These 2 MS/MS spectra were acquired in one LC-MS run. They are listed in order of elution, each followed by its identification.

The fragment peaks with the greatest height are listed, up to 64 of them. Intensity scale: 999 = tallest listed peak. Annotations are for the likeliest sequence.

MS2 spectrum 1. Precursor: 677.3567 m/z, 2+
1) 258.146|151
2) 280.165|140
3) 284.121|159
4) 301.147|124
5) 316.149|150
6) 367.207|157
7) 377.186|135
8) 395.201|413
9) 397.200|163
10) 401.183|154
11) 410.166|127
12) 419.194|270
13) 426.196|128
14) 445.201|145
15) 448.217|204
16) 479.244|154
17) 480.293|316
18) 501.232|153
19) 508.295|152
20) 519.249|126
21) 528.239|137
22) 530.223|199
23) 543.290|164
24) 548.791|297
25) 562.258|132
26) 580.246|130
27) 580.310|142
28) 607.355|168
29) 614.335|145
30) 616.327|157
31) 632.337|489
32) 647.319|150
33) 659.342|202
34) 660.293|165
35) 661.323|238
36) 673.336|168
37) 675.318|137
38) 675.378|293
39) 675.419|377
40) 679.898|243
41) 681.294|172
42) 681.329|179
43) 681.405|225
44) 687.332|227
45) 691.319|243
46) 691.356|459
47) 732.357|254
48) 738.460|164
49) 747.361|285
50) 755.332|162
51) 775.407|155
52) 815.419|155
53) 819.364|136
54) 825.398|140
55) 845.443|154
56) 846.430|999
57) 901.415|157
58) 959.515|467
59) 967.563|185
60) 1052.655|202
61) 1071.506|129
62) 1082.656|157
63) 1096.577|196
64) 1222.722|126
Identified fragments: 448.217 [y4], 519.249 [y5], 632.337 [y6], 747.361 [y7], 846.430 [y8], 959.515 [y9], 1096.577 [y10], 548.791 [y10²⁺], 258.146 [b3], 395.201 [b4], 508.295 [b5], 607.355 [b6], 614.335 [y6-H2O], 377.186 [b4-H2O], 367.207 [a4], 480.293 [a5]
Suggested sequence: GSLHLVDLAGSER
ID confidence: confident
Chemical formula: C57H96N18O20 | Error: -4.4 ppm | Matched intensity: 35%

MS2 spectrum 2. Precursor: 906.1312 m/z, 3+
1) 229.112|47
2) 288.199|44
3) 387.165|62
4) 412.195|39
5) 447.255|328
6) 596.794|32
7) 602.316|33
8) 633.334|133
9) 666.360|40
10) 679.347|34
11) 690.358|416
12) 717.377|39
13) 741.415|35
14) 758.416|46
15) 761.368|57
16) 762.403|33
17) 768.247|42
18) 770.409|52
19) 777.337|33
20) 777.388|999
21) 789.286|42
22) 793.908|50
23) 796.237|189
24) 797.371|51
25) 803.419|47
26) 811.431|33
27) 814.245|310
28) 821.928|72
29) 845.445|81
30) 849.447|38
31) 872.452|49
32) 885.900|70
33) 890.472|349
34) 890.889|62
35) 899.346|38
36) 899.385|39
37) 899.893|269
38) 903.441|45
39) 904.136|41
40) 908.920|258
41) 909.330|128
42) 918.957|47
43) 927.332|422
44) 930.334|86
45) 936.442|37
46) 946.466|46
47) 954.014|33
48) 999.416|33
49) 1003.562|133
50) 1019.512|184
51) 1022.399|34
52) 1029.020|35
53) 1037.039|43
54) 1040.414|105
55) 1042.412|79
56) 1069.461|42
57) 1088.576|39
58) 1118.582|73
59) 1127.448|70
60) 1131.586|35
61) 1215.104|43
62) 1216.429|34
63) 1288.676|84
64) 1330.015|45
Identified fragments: 288.199 [y2], 717.377 [y6], 1019.512 [y9], 1118.582 [y10], 1288.676 [y12], 821.928 [y15²⁺], 1215.104 [y24²⁺], 602.316 [b6], 845.445 [b9], 770.409 [b8-H2O]
Suggested sequence: ISSTVNSVGSAAPWAGIVTNSDSNILR
ID confidence: fairly confident
Chemical formula: C116H190N34O41 | Error: -4.0 ppm | Matched intensity: 11%

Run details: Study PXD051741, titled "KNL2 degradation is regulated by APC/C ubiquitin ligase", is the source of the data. The sample is from Arabidopsis thaliana. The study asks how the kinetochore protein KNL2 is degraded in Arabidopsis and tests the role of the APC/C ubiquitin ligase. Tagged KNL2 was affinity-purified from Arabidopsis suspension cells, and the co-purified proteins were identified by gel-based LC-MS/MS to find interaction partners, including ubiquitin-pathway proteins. Conditions of this sample: extract: IgG bead affinity purification, in-gel tryptic digest. The protein sample was treated with trypsin for digestion. Instrument: maXis.